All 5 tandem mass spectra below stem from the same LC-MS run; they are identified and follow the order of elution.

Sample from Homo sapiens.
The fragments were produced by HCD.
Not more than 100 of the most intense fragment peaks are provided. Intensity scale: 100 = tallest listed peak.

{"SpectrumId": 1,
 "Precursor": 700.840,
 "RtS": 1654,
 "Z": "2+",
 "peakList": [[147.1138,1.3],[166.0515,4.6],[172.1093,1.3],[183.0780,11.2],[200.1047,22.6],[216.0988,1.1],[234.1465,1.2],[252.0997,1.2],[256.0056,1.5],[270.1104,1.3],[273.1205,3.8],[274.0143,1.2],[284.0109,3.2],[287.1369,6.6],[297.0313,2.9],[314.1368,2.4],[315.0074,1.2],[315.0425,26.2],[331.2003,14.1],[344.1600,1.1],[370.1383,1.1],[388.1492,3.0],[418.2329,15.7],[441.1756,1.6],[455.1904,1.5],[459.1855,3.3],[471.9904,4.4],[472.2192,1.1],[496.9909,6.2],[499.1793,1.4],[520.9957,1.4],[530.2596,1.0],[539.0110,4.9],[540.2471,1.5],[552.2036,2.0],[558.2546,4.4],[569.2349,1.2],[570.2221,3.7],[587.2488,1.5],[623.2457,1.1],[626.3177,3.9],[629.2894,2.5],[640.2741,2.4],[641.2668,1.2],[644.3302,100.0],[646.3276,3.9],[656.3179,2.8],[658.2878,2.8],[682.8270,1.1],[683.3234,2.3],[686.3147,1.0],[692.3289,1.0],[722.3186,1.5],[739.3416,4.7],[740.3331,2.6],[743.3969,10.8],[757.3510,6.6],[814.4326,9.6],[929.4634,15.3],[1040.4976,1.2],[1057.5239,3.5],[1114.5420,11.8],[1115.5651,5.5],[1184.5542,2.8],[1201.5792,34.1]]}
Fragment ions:
ion	m/z
y1	147.1138
y2	234.1465
y3	331.2003
y4	418.2329
y6	644.3302
y7	743.3969
y8	814.4326
y9	929.4634
y10	1057.5239
y11	1114.5420
y12	1201.5792
b2	200.1047
b3	287.1369
b4	344.1600
b5	472.2192
b6	587.2488
b7	658.2878
b8	757.3510
y6-H2O	626.3177
y10-NH3	1040.4976
y12-NH3	1184.5542
y13-H2O 2+	656.3179
b2-NH3	183.0780
b3-NH3	270.1104
b5-NH3	455.1904
b6-H2O	569.2349
b6-NH3	570.2221
b7-H2O	640.2741
b8-H2O	739.3416
b8-NH3	740.3331
a2	172.1093
prec-NH3 2+	692.3289
QS internal	216.0988
QSG internal	273.1205
PES internal	314.1368
SGQD internal	388.1492
Ranked matches:
#1 AQSGQDAVPESPSK [firm]
Calculated monoisotopic mass: 1399.6579 Da
Organism: Homo sapiens
Order not shown by the fragments: A1-Q2, P9-E10

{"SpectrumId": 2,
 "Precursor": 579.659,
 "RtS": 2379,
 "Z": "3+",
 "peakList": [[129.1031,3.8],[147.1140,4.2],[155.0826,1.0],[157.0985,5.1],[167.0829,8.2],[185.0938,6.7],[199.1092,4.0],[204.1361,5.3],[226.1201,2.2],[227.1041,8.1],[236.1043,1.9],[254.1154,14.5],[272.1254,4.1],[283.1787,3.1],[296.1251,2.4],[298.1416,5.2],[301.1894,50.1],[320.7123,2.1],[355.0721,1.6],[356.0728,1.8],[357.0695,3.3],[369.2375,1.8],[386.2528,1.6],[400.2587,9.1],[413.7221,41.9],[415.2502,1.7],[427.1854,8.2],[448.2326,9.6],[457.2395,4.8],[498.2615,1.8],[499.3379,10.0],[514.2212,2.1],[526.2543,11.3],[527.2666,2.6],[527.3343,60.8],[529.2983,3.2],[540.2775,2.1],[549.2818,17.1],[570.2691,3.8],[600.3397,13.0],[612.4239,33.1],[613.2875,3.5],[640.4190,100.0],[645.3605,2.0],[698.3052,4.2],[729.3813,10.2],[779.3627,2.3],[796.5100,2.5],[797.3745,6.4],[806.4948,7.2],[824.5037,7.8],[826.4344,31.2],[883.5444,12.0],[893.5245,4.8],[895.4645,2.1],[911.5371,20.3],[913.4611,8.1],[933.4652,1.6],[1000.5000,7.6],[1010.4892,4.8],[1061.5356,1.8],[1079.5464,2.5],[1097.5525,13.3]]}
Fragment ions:
ion	m/z
y1	147.1140
y2	204.1361
y3	301.1894
y4	400.2587
y5	529.2983
y6	600.3397
y7	729.3813
y8	826.4344
y8 2+	413.7221
y9	913.4611
y9 2+	457.2395
y10	1000.5000
y11	1097.5525
y11 2+	549.2818
b5	527.3343
b6	640.4190
b6 2+	320.7123
b7 2+	369.2375
b8	824.5037
b9	911.5371
y1-H2O	129.1031
y3-H2O	283.1787
y9-H2O	895.4645
y9-H2O 2+	448.2326
y11-H2O	1079.5464
y11-H2O 2+	540.2775
b8-H2O	806.4948
b9-H2O	893.5245
a5	499.3379
a6	612.4239
a8	796.5100
a9	883.5444
PG internal	155.0826
GV internal	157.0985
PS-H2O internal	167.0829
PS internal	185.0938
PE-CO internal	199.1092
PE internal	227.1041
PSS-H2O internal	254.1154
PSS internal	272.1254
PEA internal	298.1416
PEAE internal	427.1854
PEAEV internal	526.2543
Ranked matches:
#1 RTGVLLPSSPEAEVPGK [firm]
Calculated monoisotopic mass: 1735.9468 Da
Organism: Homo sapiens
Order not shown by the fragments: R1-L5

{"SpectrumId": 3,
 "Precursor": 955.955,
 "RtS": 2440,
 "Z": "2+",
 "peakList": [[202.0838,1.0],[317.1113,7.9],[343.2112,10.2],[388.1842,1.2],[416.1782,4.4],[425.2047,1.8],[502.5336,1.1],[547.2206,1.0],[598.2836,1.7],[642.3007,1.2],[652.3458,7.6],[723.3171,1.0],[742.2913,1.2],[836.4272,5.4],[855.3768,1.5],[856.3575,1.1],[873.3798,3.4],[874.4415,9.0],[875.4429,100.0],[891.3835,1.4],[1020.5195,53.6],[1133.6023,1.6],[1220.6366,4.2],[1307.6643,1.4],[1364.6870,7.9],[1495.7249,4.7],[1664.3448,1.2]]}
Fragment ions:
ion	m/z
y3	343.2112
y6	652.3458
y8	836.4272
y10	1020.5195
y11	1133.6023
y12	1220.6366
y13	1307.6643
y14	1364.6870
y15	1495.7249
b2	202.0838
b3	317.1113
b4	416.1782
b5	547.2206
b9	891.3835
b9-H2O	873.3798
a4	388.1842
Ranked matches:
#1 SNDVMGSSIPSPSPPDPAR [firm]
Calculated monoisotopic mass: 1909.8840 Da
Organism: Homo sapiens
Order not shown by the fragments: S1-N2, P10-S11, P12-S13, P14-D16, P17-R19

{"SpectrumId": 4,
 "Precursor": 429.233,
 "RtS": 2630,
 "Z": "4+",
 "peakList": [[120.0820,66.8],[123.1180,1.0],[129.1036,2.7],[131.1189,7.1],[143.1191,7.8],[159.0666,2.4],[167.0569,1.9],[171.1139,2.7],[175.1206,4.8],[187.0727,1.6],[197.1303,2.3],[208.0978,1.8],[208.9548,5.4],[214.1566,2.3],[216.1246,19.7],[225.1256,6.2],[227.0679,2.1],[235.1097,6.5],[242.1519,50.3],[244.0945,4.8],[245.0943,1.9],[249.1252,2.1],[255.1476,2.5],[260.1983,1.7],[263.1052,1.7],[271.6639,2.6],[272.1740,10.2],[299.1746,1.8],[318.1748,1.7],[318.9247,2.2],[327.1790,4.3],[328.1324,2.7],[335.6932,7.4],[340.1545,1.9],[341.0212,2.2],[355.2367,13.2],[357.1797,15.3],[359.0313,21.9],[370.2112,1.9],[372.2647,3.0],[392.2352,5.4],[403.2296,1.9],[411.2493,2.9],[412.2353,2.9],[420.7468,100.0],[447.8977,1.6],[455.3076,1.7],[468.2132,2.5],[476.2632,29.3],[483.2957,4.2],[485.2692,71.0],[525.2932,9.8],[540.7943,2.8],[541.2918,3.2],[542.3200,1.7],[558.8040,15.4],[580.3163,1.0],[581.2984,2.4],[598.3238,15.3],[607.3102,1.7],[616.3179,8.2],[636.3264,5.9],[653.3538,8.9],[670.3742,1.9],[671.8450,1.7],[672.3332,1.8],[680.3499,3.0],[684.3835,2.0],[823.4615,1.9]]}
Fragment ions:
ion	m/z
y1	175.1206
y2	272.1740
y4	542.3200
y4 2+	271.6639
y5	670.3742
y5 2+	335.6932
y6 2+	392.2352
y7 2+	420.7468
y8 2+	485.2692
y9 2+	558.8040
y10 2+	616.3179
y11 2+	680.3499
b2	242.1519
b3	355.2367
b4	483.2957
b5	598.3238
y2-NH3	255.1476
y3-NH3	411.2493
y4-NH3	525.2932
y5-NH3	653.3538
y5-NH3 2+	327.1790
y7-NH3	823.4615
y7-NH3 2+	412.2353
y8-H2O 2+	476.2632
y10-H2O 2+	607.3102
b2-NH3	225.1256
b5-H2O	580.3163
b5-NH3	581.2984
a2	214.1566
GL-CO internal	143.1191
GL internal	171.1139
EG internal	187.0727
DF-CO internal	235.1097
QD internal	244.0945
DF internal	263.1052
GLQ internal	299.1746
IQD internal	357.1797
QIQ internal	370.2112
imm F	120.0820
Ranked matches:
#1 LQIQDFEGLQNRPR [firm]
Calculated monoisotopic mass: 1712.8958 Da
Organism: Homo sapiens
Order not shown by the fragments: L1-Q2, N11-R12

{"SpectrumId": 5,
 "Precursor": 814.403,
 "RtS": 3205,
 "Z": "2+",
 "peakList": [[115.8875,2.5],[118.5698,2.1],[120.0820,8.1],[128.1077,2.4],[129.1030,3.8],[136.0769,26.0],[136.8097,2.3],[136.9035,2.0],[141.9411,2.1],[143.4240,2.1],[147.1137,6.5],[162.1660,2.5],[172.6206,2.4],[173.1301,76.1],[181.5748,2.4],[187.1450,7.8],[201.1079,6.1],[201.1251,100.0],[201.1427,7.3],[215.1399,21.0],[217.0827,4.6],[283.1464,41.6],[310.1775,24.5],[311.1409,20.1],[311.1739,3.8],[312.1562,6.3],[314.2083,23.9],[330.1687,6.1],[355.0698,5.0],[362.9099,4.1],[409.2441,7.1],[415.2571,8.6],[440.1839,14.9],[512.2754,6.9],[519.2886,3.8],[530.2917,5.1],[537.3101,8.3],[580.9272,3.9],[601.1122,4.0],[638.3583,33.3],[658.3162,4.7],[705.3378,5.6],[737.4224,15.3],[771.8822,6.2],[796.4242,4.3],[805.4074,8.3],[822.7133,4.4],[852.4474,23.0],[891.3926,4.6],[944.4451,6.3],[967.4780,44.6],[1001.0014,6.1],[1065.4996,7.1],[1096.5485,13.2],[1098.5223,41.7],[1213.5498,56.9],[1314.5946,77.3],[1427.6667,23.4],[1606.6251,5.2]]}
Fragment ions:
ion	m/z
y1	147.1137
y2	310.1775
y3	409.2441
y4	537.3101
y5	638.3583
y6	737.4224
y7	852.4474
y8	967.4780
y9	1098.5223
y10	1213.5498
y11	1314.5946
y12	1427.6667
b2	201.1251
b3	314.2083
b4	415.2571
b5	530.2917
b8	891.3926
y1-H2O	129.1030
y12-H2O 2+	705.3378
b5-H2O	512.2754
a2	173.1301
prec-H2O 2+	805.4074
LT-CO internal	187.1450
LT internal	215.1399
TD internal	217.0827
LTD-H2O internal	312.1562
LTD internal	330.1687
imm Y	136.0769
Ranked matches:
#1 SLLTDMDDVTQVYK [firm]
Calculated monoisotopic mass: 1626.7811 Da
Organism: Homo sapiens
Order not shown by the fragments: S1-L2